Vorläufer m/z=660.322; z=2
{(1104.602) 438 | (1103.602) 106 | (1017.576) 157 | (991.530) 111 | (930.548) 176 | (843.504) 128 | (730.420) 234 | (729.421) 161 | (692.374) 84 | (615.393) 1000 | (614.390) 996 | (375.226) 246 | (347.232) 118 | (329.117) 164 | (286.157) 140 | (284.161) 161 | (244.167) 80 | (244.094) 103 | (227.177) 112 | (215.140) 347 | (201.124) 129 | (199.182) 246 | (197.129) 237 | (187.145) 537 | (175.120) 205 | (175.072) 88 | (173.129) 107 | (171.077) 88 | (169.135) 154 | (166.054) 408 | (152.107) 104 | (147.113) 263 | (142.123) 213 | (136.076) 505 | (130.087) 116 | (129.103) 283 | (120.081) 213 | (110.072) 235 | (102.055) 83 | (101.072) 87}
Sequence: LIVDHNIADYM[+15.9949]
Assignment confidence: low, 60%
Matched peaks:
102.055,y1-CH4SO+
110.072,imm H
136.076,imm Y
166.054,y1+
199.182,a2+
227.177,b2+
329.117,y2+
692.374,b6+
991.530,b9+

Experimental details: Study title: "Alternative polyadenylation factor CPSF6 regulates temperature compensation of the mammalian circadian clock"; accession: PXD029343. Organism(s): Homo sapiens. Sample details: strain: U-2 OS; material: cells. Peptides were produced with trypsin as the protease. Instrument: Q Exactive HF, HCD.